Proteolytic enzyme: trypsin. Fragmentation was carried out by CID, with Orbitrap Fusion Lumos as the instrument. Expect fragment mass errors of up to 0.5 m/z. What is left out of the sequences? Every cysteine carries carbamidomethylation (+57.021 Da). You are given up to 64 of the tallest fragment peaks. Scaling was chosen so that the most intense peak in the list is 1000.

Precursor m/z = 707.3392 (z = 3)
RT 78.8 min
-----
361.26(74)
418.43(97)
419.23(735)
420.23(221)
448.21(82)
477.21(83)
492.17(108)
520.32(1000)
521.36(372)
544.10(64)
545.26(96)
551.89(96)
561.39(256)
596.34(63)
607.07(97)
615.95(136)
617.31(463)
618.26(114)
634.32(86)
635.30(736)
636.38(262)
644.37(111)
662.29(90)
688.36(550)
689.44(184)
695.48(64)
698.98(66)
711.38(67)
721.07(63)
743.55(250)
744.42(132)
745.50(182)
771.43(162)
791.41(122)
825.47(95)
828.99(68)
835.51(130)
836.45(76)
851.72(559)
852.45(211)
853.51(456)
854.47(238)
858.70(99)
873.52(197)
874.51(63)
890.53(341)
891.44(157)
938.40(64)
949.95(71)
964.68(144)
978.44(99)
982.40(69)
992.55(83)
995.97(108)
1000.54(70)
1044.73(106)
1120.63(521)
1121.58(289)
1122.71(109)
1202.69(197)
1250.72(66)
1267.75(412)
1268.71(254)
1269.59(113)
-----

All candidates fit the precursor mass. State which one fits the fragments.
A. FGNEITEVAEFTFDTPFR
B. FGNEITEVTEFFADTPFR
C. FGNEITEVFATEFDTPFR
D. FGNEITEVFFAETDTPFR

The answer is B. Matched b and y ions stand at 10 for A, 14 for B, 10 for C and 10 for D.

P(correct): 99%
Peak labels: 419.23 is y3, 520.32 is y4, 635.30 is y5, 853.51 is y7, 1000.54 is y8, 615.95 is y10++, 448.21 is b4, 561.39 is b5, 662.29 is b6, 791.41 is b7, 890.53 is b8, 1120.63 is b10, 1267.75 is b11, 743.55 is b13++, 851.72 is b15++, 835.51 is y7-H2O, 607.07 is y10-H2O++, 721.07 is y12-H2O++, 771.43 is y13-H2O++, 644.37 is b6-H2O, 873.52 is b8-NH3, 551.89 is b10-H2O++, 1250.72 is b11-NH3, 698.98 is b12-H2O++, 964.68 is b17-H2O++, 634.32 is b11++ or a6, 420.23 is y3 M+1, 521.36 is y4 M+1, 636.38 is y5 M+1, 854.47 is y7 M+1, 874.51 is b8-NH3 M+1, 891.44 is b8 M+1, 1121.58 is b10 M+1, 1268.71 is b11 M+1